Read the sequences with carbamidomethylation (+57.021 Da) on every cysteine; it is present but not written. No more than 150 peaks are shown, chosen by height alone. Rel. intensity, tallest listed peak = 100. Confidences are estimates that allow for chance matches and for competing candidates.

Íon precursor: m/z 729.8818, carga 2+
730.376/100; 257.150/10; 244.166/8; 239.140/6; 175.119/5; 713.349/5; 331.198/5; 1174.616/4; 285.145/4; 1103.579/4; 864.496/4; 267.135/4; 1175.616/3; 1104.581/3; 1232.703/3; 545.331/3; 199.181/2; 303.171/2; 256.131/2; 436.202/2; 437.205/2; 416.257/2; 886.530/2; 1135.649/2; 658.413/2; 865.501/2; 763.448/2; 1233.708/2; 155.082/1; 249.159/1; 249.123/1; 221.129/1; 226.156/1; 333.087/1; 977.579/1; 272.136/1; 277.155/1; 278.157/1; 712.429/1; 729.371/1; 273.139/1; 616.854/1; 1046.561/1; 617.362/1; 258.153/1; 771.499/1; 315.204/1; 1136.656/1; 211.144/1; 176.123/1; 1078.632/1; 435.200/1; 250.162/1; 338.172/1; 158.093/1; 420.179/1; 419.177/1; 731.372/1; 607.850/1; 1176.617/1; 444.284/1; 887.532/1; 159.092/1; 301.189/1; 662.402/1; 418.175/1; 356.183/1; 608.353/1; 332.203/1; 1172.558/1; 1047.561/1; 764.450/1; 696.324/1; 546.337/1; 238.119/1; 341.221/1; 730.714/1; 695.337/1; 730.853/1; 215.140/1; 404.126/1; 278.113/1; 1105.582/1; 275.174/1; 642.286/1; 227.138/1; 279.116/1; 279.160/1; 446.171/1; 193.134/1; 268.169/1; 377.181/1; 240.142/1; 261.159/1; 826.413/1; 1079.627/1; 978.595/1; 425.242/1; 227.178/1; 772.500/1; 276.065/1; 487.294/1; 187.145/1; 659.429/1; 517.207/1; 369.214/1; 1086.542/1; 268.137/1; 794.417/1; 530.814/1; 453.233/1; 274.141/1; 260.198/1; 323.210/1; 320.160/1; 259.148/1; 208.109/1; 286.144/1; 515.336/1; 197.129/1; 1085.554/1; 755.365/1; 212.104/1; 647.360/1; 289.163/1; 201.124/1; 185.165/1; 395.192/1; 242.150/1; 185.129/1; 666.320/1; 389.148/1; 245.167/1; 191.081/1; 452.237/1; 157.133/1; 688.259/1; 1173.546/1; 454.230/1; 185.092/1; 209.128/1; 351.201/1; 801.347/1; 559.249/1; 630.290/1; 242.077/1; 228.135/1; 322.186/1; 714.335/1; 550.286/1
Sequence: (+42.01)-ELAGCDLLTISPK
Confidence in the match: tentative, 55%
Annotated peaks:
y2-H2O	226.156
y2-NH3	227.138
int LAG	242.150
y2	244.166
y2 isotope	245.167
a2	257.150
a2 isotope	258.153
b2-H2O	267.135
b2-H2O isotope	268.137
b2	285.145
y3	331.198
y3 isotope	332.203
int GCD	333.087
b3-H2O	338.172
b3	356.183
int CDL	389.148
b4-H2O	395.192
int AGCD	404.126
y4	444.284
int GCDL	446.171
y5	545.331
y5 isotope	546.337
y6	658.413
b6	688.259
y7	771.499
y7 isotope	772.500
b7	801.347
y8	886.530
y8 isotope	887.532
y9	1046.561
y9 isotope	1047.561
y10-NH3	1086.542
y10	1103.579
y10 isotope	1104.581
y10 2nd isotope	1105.582
y11	1174.616
y11 isotope	1175.616
y11 2nd isotope	1176.617

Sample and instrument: The biological material was derived from Bombyx mori. Proteins were proteolysed with trypsin. Spectra were recorded on Orbitrap Exploris 480 using HCD fragmentation.